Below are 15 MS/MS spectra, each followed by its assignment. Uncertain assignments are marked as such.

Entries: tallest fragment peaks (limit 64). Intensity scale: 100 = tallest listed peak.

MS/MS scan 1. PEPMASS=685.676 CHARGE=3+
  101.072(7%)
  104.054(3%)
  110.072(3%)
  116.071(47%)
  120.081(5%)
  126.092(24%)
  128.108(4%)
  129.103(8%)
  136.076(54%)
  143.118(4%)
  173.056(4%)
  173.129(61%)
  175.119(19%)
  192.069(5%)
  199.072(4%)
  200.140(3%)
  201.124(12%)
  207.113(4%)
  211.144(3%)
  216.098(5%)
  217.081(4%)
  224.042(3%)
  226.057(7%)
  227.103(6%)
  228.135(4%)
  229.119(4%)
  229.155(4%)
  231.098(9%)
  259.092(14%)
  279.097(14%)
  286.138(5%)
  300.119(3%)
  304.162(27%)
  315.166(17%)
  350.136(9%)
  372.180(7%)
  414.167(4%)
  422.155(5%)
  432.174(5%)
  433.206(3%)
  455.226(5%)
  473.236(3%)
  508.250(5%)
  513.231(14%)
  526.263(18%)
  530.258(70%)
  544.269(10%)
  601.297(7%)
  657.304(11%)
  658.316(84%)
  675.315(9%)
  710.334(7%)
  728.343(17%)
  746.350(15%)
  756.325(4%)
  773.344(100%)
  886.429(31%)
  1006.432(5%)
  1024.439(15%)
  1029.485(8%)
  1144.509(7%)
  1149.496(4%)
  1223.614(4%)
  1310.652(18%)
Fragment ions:
ion	m/z
y(10)	1223.614
y(11) +S	1310.652
b(2) +TV	201.124
y(1)-H2O	129.103
b(7)-NH3	728.343
a(2)	173.129
imm. F	120.081
Peptide call: TVDTTNISE(me)TDFDEVVKK 10%; else TVDTTNISETDFDE(me)VVKK 10%; else TVDTTNISETD(me)FDEVVKK 5%; else TVDTTNISETDFD(me)EVVKK 5%

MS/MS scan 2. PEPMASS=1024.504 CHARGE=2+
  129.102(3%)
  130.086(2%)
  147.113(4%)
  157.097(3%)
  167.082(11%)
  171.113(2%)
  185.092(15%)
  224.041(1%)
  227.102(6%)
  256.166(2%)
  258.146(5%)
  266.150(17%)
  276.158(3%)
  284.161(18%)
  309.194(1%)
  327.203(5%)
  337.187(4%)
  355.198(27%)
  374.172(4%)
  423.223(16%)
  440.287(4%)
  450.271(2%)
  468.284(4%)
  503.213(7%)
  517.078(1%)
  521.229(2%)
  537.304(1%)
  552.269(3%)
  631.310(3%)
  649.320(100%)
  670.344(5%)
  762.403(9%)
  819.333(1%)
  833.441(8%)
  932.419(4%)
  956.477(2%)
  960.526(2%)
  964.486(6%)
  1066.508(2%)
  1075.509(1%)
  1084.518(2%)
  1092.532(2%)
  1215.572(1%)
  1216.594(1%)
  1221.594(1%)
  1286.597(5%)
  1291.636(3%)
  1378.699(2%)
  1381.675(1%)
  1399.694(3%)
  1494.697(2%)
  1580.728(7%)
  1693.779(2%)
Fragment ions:
ion	m/z
y(1) +K	147.113
y(2) +E	276.158
y(3) +F	423.223
y(4) +E	552.269
y(5) +P	649.320
y(6) +I	762.403
y(7) +A	833.441
y(8) +M	964.486
y(9) +Q	1092.532
y(11) +AQ	1291.636
y(14) +SDS	1580.728
b(2) +PS	185.092
b(3) +V	284.161
b(4) +A	355.198
b(5) +L	468.284
b(7) +SD	670.344
b(10) +SAQ	956.477
b(11) +Q	1084.518
b(12) +M	1215.572
b(13) +A	1286.597
b(14) +I	1399.694
y(1)-H2O	129.102
y(1)-NH3	130.086
y(2)-H2O	258.146
y(5)-H2O	631.310
y(9)-NH3	1075.509
b(2)-H2O	167.082
b(3)-H2O	266.150
b(4)-H2O	337.187
b(5)-H2O	450.271
b(6)-H2O	537.304
b(11)-H2O	1066.508
b(14)-H2O	1381.675
a(2)	157.097
a(3)	256.166
a(4)	327.203
a(5)	440.287
internal VA	171.113
internal PE	227.102
internal PEF	374.172
internal PEFE	503.213
Peptide call: PSVALSDSAQQMAIPEFEK 99%

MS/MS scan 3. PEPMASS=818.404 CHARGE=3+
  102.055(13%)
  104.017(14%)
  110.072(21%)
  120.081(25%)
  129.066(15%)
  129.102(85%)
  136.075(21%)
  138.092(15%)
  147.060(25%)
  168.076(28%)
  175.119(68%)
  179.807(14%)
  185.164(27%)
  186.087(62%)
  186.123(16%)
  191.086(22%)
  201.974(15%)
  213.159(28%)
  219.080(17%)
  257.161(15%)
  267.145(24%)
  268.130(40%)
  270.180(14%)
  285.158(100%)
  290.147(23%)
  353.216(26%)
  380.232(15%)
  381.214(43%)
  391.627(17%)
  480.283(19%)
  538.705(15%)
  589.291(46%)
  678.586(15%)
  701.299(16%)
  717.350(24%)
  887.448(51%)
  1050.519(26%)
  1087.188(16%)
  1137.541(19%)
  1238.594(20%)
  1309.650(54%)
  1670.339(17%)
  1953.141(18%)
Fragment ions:
ion	m/z
y(1) +R	175.119
y(2) +D	290.147
y(5) +GIE	589.291
y(6) +Q	717.350
y(8) +GI	887.448
y(9) +Y	1050.519
y(10) +S	1137.541
y(11) +T	1238.594
y(12) +A	1309.650
b(2) +QG	186.087
b(3) +V	285.158
b(2)-H2O	168.076
b(3)-H2O	267.145
b(3)-NH3	268.130
b(4)-H2O	380.232
b(4)-NH3	381.214
b(5)-NH3	480.283
a(3)	257.161
internal VL-CO	185.164
internal GK	186.123
internal SM-CO	191.086
internal VL	213.159
internal SM	219.080
internal GVL	270.180
imm. E	102.055
imm. Y	136.075
Peptide call: QGVLVSMEN(deam)GKATSYGIQGIEDR 90%

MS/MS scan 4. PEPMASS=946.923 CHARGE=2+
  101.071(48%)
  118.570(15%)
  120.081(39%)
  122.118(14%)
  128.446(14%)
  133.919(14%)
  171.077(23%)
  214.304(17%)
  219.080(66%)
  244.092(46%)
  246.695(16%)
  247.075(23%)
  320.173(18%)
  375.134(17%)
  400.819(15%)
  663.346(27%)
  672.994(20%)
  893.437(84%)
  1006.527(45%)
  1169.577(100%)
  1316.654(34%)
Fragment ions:
ion	m/z
y(5)	663.346
y(7) +TE	893.437
y(8) +I	1006.527
y(9) +Y	1169.577
y(10) +F	1316.654
b(2) +DM	247.075
b(3) +Q	375.134
a(2)	219.080
internal QD	244.092
imm. Q	101.071
imm. F	120.081
Peptide call: DMQDSFYITEE(me)TLMR 55%; else DMQDSFYITEETLMR(me) 30%

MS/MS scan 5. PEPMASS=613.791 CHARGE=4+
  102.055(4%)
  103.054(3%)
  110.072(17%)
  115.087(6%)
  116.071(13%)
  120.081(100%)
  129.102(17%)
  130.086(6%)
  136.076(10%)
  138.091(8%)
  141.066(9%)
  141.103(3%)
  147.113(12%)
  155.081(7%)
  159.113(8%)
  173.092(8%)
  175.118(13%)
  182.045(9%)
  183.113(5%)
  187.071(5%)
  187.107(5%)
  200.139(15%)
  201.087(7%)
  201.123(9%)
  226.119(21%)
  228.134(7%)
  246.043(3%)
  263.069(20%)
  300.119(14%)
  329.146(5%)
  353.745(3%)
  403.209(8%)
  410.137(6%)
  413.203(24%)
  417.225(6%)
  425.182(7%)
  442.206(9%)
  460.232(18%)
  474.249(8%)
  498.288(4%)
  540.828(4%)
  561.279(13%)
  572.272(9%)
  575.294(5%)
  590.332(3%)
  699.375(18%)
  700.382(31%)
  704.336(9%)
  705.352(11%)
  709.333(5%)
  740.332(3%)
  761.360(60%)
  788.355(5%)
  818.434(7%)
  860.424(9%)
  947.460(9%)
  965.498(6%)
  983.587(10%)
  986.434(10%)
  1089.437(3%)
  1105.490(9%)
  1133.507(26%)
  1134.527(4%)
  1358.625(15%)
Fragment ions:
ion	m/z
y(1) +R	175.118
y(3) +PM	403.209
y(4) +G	460.232
y(5) +T	561.279
y(6) +E(me)	704.336
y(7) +G	761.360
y(8) +V	860.424
y(9) +S	947.460
b(4)	572.272
b(5) +H	709.333
b(7) +YN	986.434
b(8) +F	1133.507
b(10) +PQ	1358.625
b(12)-NH3++	788.355
internal GP	155.081
internal SV-CO	159.113
internal GE(me)-CO	173.092
internal SV	187.107
internal GE(me)	201.087
internal PQ	226.119
internal YNF	425.182
imm. H	110.072
imm. F	120.081
imm. Y	136.076
Peptide call: RFMHHYNFPQFSVGE(me)TGPMR 85%

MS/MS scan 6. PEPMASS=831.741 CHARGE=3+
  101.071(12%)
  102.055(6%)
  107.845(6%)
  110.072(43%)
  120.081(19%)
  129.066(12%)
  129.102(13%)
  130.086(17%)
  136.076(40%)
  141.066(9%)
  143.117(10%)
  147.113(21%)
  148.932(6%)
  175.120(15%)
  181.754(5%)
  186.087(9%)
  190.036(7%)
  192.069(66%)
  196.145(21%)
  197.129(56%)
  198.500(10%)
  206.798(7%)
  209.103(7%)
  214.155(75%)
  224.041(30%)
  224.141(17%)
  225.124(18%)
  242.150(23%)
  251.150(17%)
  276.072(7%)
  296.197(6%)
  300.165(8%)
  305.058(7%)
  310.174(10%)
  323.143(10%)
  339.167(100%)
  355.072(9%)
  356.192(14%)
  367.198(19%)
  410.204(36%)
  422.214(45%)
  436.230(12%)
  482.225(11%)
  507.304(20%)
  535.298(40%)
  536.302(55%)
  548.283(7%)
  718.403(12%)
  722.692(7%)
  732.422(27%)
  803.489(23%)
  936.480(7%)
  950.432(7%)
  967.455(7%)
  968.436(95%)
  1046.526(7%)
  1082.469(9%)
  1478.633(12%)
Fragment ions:
ion	m/z
y(1) +K	147.113
y(2) +Y	310.174
y(3) +G	367.198
y(4) +N(deam)	482.225
y(5)++ +Y	323.143
y(8) +PPE	968.436
y(9) +N	1082.469
b(2) +QL	242.150
b(3) +N	356.192
y(1)-H2O	129.102
y(1)-NH3	130.086
y(8)-H2O	950.432
b(2)-H2O	224.141
b(2)-NH3	225.124
b(3)-NH3	339.167
b(4)-NH3	410.204
a(1)	101.071
a(2)	214.155
internal NA	186.087
imm. E	102.055
imm. H	110.072
imm. Y	136.076
Peptide call: QLNAYGGIVVTASHNPPEYN(deam)GYK 90%

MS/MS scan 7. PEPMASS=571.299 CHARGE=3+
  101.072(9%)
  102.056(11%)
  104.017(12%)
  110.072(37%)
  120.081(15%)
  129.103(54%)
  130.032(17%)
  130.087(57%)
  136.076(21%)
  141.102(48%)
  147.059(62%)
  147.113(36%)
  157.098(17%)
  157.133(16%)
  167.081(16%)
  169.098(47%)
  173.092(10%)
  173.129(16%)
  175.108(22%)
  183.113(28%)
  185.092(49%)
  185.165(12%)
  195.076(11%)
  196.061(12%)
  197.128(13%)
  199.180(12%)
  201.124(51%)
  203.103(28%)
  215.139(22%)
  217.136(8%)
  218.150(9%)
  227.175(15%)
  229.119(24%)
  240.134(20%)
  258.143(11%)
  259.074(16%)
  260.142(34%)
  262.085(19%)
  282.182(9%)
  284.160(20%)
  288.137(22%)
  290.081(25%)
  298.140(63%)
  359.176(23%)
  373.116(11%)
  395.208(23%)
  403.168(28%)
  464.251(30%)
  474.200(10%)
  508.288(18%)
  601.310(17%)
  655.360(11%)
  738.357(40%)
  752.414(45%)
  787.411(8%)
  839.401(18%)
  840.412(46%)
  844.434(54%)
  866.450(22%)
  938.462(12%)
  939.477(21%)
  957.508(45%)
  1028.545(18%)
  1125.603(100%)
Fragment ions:
ion	m/z
y(1) +K	147.113
y(4) +GPY	464.251
y(5) +H	601.310
y(7) +SV	787.411
y(8) +G	844.434
y(9) +L	957.508
y(10) +A	1028.545
y(11) +P	1125.603
b(2) +ID	229.119
b(3) +C[+71.0371]	403.168
y(1)-H2O	129.103
y(1)-NH3	130.087
a(2)	201.124
internal APA	240.134
internal LGS	258.143
internal LAP	282.182
internal C[+71.0371]LA	359.176
internal DC[+71.0371]LA	474.200
imm. H	110.072
imm. Y	136.076
Peptide call: IDC[+71.0371]LAPALGSVHGPYK 90%

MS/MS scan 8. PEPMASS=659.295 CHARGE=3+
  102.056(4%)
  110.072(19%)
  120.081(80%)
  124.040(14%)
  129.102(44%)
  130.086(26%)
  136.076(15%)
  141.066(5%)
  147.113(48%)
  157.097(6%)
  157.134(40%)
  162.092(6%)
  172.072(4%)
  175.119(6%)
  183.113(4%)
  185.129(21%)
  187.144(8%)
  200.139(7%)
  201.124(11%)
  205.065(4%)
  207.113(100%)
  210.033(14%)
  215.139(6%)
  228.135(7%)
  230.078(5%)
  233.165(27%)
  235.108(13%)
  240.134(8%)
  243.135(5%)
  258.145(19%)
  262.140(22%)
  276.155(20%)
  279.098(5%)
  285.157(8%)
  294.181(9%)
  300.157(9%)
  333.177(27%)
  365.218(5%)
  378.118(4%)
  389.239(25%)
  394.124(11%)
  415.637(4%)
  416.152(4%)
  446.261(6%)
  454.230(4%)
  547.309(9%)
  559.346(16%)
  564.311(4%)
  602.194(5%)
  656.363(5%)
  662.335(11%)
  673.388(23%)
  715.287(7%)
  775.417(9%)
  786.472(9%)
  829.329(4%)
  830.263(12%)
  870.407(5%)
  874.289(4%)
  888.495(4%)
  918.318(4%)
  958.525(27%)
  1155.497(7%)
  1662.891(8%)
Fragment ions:
ion	m/z
y(1) +K	147.113
y(2) +D	262.140
y(3) +A	333.177
y(4) +I	446.261
y(5) +T	547.309
y(6) +D	662.335
y(7) +L	775.417
b(2) +LA	185.129
b(3) +D	300.157
b(6) +YD(al)I	715.287
b(7) +N	829.329
y(1)-H2O	129.102
y(1)-NH3	130.086
a(2)	157.134
imm. E	102.056
imm. Y	136.076
Peptide call: LADYDINDEQLDTIADK and an aluminium ion in place of three protons (+23.958 Da), position not fixed by the fragments 90%

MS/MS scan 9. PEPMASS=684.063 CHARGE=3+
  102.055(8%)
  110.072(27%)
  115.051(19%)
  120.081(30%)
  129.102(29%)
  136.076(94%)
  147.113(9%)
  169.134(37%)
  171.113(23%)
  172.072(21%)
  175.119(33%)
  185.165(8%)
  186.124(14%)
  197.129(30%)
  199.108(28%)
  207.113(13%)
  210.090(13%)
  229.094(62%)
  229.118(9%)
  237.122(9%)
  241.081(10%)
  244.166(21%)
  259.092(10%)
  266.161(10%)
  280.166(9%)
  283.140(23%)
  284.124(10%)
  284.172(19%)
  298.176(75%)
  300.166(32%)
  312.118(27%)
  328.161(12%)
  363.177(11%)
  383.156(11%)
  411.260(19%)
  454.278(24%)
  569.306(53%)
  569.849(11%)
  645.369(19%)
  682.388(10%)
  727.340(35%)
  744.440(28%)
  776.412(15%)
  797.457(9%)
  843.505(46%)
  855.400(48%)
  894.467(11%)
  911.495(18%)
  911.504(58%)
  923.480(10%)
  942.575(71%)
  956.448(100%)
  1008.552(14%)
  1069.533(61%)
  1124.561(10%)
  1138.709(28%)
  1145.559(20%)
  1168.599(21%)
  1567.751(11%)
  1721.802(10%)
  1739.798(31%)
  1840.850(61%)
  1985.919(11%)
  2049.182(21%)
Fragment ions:
ion	m/z
y(1) +R	175.119
y(4)++ +KID	266.161
y(5) +N	645.369
y(6) +V	744.440
y(7) +V	843.505
y(8) +V	942.575
y(10) +PV	1138.709
y(10)++	569.849
b(7)	797.457
b(8) +N	911.495
b(9) +P	1008.552
b(8)-NH3	894.467
precursor	2049.182
imm. E	102.055
Peptide call: KALEQNLNPVVVVNKIDR picked at isotope +1 99%

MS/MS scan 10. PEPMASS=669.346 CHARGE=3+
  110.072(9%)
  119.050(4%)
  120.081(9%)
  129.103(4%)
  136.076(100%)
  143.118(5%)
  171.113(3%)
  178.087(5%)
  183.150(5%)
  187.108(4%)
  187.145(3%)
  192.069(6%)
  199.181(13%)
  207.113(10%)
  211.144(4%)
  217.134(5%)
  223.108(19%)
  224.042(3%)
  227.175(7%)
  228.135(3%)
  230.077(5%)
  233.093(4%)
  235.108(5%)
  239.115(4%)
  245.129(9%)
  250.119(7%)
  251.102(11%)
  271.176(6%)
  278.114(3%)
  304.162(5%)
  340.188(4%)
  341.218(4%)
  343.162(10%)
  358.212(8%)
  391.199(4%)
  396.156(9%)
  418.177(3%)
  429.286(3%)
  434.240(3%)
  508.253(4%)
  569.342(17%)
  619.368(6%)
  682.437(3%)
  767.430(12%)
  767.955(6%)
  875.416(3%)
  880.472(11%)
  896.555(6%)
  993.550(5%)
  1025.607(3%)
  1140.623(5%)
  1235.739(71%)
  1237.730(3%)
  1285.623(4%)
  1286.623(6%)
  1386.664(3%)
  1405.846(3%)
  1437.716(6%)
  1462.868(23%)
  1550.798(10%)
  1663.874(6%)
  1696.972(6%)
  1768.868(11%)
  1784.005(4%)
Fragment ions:
ion	m/z
y(4)	508.253
y(13)	1437.716
y(14) +I	1550.798
y(15) +L	1663.874
b(2) +ND	230.077
b(3) +L	343.162
y(7)-H2O	875.416
y(16)-NH3++	880.472
imm. F	120.081
Peptide call: NDLLITSVLSGNRN(deam)FEGR 25%; else NDLLITSVLSGN(deam)RNFEGR 10%

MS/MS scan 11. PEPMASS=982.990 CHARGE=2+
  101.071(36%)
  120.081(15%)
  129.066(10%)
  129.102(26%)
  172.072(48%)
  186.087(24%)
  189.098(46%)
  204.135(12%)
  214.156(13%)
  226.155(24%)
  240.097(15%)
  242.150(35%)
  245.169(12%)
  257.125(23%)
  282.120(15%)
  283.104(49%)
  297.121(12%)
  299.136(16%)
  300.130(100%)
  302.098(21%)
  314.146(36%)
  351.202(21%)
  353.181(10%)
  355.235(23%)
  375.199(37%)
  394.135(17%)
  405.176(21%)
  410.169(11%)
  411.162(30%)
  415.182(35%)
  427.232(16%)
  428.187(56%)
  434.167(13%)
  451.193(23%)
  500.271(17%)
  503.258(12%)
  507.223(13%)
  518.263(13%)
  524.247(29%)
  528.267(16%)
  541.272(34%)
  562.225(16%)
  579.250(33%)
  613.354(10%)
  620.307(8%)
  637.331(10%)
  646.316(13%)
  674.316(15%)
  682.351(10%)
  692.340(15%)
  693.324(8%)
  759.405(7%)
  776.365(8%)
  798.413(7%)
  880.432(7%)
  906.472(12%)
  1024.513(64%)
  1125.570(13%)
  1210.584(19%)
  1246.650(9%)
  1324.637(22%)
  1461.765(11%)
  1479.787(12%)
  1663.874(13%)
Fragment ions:
ion	m/z
y(2) +GK	204.135
y(3) +F	351.202
y(7)	798.413
y(9) +PE	1024.513
y(10) +W	1210.584
y(11) +N	1324.637
b(4)	415.182
b(5) +L	528.267
y(1)-H2O	129.102
a(5)	500.271
imm. F	120.081
Peptide call: LN(deam)GELINWPESFNVFGK 98%

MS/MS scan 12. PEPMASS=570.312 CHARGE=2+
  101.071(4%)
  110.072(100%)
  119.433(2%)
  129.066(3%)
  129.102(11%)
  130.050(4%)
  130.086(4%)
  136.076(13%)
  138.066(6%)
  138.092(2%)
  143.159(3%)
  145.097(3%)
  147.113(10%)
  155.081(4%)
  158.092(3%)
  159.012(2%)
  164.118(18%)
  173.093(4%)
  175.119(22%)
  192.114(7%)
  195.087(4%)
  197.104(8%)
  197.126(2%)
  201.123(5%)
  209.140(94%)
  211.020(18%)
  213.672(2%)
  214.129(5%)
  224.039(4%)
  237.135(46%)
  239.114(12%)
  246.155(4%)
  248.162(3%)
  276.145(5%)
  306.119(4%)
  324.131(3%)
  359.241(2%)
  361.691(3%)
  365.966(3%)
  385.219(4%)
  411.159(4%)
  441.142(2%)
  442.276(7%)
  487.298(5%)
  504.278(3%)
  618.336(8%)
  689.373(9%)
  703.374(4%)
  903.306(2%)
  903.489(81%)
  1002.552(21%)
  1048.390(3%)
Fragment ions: no ion series assigned
Peptide call: unidentified

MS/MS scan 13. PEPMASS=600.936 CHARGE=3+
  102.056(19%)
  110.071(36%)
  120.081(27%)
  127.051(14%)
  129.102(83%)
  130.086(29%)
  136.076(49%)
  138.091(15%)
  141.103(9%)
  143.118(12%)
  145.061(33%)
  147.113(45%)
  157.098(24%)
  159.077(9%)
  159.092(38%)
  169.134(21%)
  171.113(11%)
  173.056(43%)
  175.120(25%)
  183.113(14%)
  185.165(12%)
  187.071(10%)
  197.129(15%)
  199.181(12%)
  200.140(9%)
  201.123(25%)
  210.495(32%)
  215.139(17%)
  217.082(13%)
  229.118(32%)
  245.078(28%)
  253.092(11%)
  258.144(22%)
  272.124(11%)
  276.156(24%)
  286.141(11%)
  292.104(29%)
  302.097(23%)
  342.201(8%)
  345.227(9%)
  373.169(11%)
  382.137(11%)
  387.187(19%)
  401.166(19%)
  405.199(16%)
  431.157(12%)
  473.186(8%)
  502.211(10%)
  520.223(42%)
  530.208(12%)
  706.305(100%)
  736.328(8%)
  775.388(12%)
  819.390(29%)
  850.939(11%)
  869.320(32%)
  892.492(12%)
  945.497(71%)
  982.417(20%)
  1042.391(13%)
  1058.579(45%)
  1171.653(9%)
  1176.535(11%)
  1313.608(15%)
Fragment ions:
ion	m/z
y(1) +K	147.113
y(2) +E	276.156
y(3) +E	405.199
y(4) +D	520.223
y(5) +W	706.305
y(6) +I	819.390
y(9) +DEI	1176.535
y(10) +H	1313.608
b(2) +N(deam)G	173.056
b(8)	869.320
b(9) +I	982.417
y(1)-H2O	129.102
y(1)-NH3	130.086
y(2)-H2O	258.144
y(3)-H2O	387.187
y(4)-H2O	502.211
a(2)	145.061
internal GSEV	373.169
internal HDE	382.137
internal WDE	431.157
imm. E	102.056
imm. H	110.071
imm. W	159.092
Peptide call: N(deam)GSEVHDEIIWDEEK 95%

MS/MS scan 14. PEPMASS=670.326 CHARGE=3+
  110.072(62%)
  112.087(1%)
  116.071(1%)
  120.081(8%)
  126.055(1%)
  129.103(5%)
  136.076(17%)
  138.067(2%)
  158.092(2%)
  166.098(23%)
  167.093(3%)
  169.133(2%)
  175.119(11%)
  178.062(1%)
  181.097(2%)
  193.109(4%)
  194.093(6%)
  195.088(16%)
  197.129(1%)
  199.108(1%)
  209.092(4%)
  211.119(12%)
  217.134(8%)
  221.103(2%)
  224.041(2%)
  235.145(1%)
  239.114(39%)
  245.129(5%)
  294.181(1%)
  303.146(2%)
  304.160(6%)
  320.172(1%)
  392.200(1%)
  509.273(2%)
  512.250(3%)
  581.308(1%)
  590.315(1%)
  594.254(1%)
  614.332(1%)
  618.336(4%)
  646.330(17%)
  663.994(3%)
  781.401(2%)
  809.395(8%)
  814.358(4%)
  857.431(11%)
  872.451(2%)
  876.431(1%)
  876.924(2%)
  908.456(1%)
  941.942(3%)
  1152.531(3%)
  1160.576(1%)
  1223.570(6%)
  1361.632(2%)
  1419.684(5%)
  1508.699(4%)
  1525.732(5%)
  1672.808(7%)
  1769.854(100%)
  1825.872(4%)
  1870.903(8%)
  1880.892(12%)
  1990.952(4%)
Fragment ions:
ion	m/z
y(1) +R	175.119
y(2) +E	304.160
y(9)	1152.531
y(10) +A	1223.570
y(15)++	876.924
y(17) +AG	1880.892
b(9)	857.431
y(1)-NH3	158.092
b(3)-H2O++	120.081
imm. R-NH3	112.087
Peptide call: KAGTEDALAVNMDLEFER 55%

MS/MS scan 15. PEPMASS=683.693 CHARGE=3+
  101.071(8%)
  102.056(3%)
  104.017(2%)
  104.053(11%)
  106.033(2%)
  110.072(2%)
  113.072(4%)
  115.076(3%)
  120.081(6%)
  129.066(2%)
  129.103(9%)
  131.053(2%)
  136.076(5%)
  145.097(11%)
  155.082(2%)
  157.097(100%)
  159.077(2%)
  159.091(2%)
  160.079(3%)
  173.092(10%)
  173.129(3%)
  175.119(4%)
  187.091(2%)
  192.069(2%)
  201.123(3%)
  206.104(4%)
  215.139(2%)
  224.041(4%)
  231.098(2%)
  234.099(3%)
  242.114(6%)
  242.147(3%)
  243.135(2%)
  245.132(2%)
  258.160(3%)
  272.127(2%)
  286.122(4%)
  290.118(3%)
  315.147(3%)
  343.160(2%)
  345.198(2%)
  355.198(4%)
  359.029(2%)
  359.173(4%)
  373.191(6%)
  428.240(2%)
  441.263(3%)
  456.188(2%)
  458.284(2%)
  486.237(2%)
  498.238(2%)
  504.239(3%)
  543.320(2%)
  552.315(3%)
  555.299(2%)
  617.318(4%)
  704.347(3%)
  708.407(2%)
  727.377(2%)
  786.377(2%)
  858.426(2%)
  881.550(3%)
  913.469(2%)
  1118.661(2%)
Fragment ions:
ion	m/z
y(1) +R	175.119
y(4) +YLT	552.315
y(6) +GV	708.407
b(2) +EL	243.135
b(10)	913.469
y(2)-H2O	258.160
a(1)	102.056
a(2)	215.139
imm. Y	136.076
Peptide call: ELVVVGGGDSAVEEGVYLTR 20%; else TGDVVRWLPDGTIEYLGR picked at isotope +2 15%

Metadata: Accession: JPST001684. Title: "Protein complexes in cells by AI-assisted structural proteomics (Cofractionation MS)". Biological source: Bacillus subtilis subsp. subtilis str. 168. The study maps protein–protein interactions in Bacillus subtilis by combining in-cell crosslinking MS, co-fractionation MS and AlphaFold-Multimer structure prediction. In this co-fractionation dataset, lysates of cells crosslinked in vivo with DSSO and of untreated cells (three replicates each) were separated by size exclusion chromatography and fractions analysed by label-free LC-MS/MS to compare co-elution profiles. The protein sample was treated with trypsin for digestion. Recorded on Q Exactive.